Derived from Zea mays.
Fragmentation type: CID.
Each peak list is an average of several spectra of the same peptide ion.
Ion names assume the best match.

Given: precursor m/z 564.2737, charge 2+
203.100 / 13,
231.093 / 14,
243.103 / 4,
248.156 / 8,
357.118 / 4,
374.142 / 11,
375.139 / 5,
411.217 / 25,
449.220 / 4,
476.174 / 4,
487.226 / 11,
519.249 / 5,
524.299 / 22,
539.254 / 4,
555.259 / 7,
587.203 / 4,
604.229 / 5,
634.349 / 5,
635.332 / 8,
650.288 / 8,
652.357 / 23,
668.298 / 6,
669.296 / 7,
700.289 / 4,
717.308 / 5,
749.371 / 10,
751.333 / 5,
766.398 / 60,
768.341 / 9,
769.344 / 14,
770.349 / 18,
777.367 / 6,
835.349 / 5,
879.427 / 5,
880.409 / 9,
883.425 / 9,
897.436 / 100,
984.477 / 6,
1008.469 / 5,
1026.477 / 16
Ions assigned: y7 897.436; y6 766.398; y3 411.217; y5 652.357; y4 524.299; y8 1026.477; b2 231.093; a2 203.100; int MNQ 374.142; int MNQL 487.226; y6-NH3 749.371; y7-NH3 880.409; y5-NH3 635.332; y2 248.156; precursor-H2O++ 555.259; b6 717.308; y7-H2O 879.427; y8-H2O 1008.469; int NQLY 519.249; y5-H2O 634.349; int MNQ 13C 375.139; b5 604.229; b4 476.174; b6-NH3 700.289; b5-NH3 587.203; int NQ 243.103; y7++ 449.220
Suggested sequence: TEMNQLYTK (confidence 99%)